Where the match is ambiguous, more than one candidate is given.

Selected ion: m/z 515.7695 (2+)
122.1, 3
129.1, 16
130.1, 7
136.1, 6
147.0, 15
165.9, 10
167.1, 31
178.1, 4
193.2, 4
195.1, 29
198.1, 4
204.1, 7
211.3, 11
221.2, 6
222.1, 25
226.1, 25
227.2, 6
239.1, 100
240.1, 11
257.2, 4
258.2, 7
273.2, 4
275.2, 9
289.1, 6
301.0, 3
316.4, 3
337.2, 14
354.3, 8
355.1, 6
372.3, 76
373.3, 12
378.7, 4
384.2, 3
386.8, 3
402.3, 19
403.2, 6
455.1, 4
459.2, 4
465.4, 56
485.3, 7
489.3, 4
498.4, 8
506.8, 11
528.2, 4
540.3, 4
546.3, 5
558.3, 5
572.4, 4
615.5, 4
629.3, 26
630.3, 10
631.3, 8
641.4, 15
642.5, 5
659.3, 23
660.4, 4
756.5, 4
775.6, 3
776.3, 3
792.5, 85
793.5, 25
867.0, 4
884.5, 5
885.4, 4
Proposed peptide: [+42.0106]-MTDRLPQK - 99%
Mods: acetylation on the N-terminus | Formula: C43H75N13O14S | Monoisotopic mass: 1029.5277 Da | Precursor mass error: -3.2 ppm | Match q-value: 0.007 | Source protein: Uncharacterized protein (Q3UE27) | Observed mass: 1029.524 Da | Residues the ladder does not order: M1-D3, P6-Q7
Interpreted peaks: 147.0 = y1; 372.3 = y3; 485.3 = y4; 641.4 = y5; 546.3 = b4; 659.3 = b5; 884.5 = b7; 129.1 = y1-H2O; 258.2 = y2-NH3; 354.3 = y3-H2O; 528.2 = b4-H2O; 275.2 = y2 or b2; 506.8 = precursor-H2O^2+; 373.3 = y3 isotope; 642.5 = y5 isotope; 660.4 = b5 isotope; 885.4 = b7 isotope

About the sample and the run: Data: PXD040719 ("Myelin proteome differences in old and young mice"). Species of origin: Mus musculus. Sample conditions: strain: C57BL/6J; material: sciatic nerve myelin fraction (pooled nerves); extract: myelin isolated by sucrose gradient ultracentrifugation. Digested with trypsin. Fragment spectra were generated by HCD and measured on Orbitrap Fusion Lumos. Fragment masses are of low resolution, good to about 0.5 m/z.